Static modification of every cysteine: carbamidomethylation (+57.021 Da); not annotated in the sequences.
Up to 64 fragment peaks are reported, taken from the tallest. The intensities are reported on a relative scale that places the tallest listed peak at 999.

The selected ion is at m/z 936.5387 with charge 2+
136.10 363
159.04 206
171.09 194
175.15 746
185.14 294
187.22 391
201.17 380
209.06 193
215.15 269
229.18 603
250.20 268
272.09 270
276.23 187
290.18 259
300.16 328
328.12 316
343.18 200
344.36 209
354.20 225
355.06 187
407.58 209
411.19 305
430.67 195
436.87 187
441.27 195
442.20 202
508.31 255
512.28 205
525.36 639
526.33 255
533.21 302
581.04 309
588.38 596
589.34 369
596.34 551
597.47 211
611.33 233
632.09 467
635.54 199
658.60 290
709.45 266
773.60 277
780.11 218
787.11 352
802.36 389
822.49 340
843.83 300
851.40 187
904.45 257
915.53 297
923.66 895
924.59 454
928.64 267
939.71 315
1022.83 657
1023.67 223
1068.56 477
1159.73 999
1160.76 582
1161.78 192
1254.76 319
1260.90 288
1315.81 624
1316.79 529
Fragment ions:
175.15,y1+
525.36,y5+
596.34,y6+
709.45,y7+
822.49,y8+
923.66,y9+
1022.83,y10+
1159.73,y11+
1315.81,y13+
658.60,y13++
787.11,y16++
843.83,y17++
187.22,b2+
300.16,b3+
354.20,y3-NH3+
508.31,y5-NH3+
441.27,b5-NH3+
159.04,a2+
272.09,a3+
526.33,y5+ iso1
597.47,y6+ iso1
924.59,y9+ iso1
1023.67,y10+ iso1
1160.76,y11+ iso1
1316.79,y13+ iso1
Peptide candidates: {"GELTGVGVHVTLLAPGPVR": 0.99}
Formula: C84H142N24O24; Calculated mass: 1871.0629 Da; Mass error: -0.0 ppm; Matched intensity: 49%; Source protein: NADP-dependent 3-hydroxy acid dehydrogenase YdfG (MSMEI_4605, I7GCS8); Position in protein: 173-191; Stretches of unproven order: G1-E2, T4-V6, G7-V8, P15-V18

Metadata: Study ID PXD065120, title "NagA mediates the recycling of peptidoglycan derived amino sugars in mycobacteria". The biological material was derived from Mycolicibacterium smegmatis. Sample details: material: whole cells; medium: Middlebrook 7H9; time: mid-exponential phase (OD600 0.8); genotype: wild type. The digest was prepared with trypsin. Spectrometer: Orbitrap Fusion. Fragment tolerance: 0.5 m/z.